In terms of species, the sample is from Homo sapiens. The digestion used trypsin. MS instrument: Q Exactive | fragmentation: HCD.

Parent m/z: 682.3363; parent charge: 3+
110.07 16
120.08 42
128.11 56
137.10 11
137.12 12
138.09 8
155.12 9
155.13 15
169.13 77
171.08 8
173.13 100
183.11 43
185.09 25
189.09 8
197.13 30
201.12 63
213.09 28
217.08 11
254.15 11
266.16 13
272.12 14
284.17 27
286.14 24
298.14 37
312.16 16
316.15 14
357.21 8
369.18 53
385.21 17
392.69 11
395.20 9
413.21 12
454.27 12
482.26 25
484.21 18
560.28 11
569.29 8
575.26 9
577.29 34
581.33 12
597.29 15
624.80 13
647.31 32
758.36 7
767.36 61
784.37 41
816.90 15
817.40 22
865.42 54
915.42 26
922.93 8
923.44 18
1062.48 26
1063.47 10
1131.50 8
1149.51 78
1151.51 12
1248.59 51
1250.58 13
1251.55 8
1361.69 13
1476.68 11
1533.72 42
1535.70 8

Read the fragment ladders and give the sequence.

Since the precursor at m/z 682.3363 has charge 3+, its neutral mass is 2043.987 Da.

y series, C-terminal residue first, counted from water plus a proton (19.018):
y1 155.13: +136.11 = K(+8.01)
y2 284.17: +129.04 = E
y4 560.28: +276.11 = perhaps E + F (order unknown)
y5 647.31: +87.03 = S
y6 784.37: +137.06 = H
y7 915.42: +131.05 = M
y8 1062.48: +147.06 = F
y9 1149.51: +87.03 = S
y10 1248.59: +99.08 = V
y11 1361.69: +113.10 = L/I
y13 1533.72: +172.03 = perhaps D + G (order unknown)
Remainder from the last y ion to MH+: 511.27 = residues left unassigned

The b series goes from the N-terminus, and its starting value is a proton (1.007):
b2 201.12: +200.11 = perhaps L/I + S, or T + V (order unknown)
b3 316.15: +115.03 = D
b4 413.21: +97.06 = P
b6 569.29: +156.08 = perhaps G + V (order unknown)

Between the cleavages of b 413.21 and y 1533.72, by the precursor mass: 99.07 = V
Between the cleavages of b 569.29 and y 1533.72, by the precursor mass: 57.01 = G
Between the cleavages of b 569.29 and y 1361.69, by the precursor mass: 115.02 = D

Reading, N- to C-terminus: <gap 200.11>DPVGDLVSFMHS<gap 276.11>EK(+8.01) (unresolved stretches are given as masses). Read L as L or I.

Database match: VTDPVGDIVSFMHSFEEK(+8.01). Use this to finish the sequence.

Gap 200.11 -> VT (200.116)
Gap 276.11 -> FE (276.111)
Its calculated mass is 2043.970 Da, and the precursor gives 2043.987.

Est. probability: 99%
Peak identities: 173.13 -> a2, 1149.51 -> y9, 169.13 -> internal-PV-CO, 201.12 -> b2, 767.36 -> y13++, 865.42 -> y15++, 369.18 -> internal-DPVG, 1248.59 -> y10, 183.11 -> b2-H2O, 1533.72 -> y13, 120.08 -> F immonium, 784.37 -> y6, 298.14 -> b3-H2O, 577.29 -> y15+++, 647.31 -> y5, 197.13 -> internal-PV, 213.09 -> internal-DP, 284.17 -> y2, 1062.48 -> y8, 915.42 -> y7, 185.09 -> internal-DP-CO, 482.26 -> internal-PVGDI, 286.14 -> internal-GDI, 817.40 -> b15++ M+1, 923.44 -> y16++ M+1, 385.21 -> a4, 312.16 -> internal-DPV, 110.07 -> H immonium, 816.90 -> b15++, 155.13 -> y1, 316.15 -> b3, 272.12 -> internal-VGD, 266.16 -> y2-H2O, 1361.69 -> y11, 624.80 -> y10++, 137.12 -> y1-H2O, 413.21 -> b4, 581.33 -> internal-PVGDIV, 217.08 -> internal-TD, 1476.68 -> y12, 392.69 -> y6++, 254.15 -> internal-PVG, 560.28 -> y4, 575.26 -> y9++, 395.20 -> b4-H2O, 189.09 -> internal-TD-CO, 922.93 -> y16++, 569.29 -> b6, 1131.50 -> y9-H2O, 758.36 -> y13-H2O++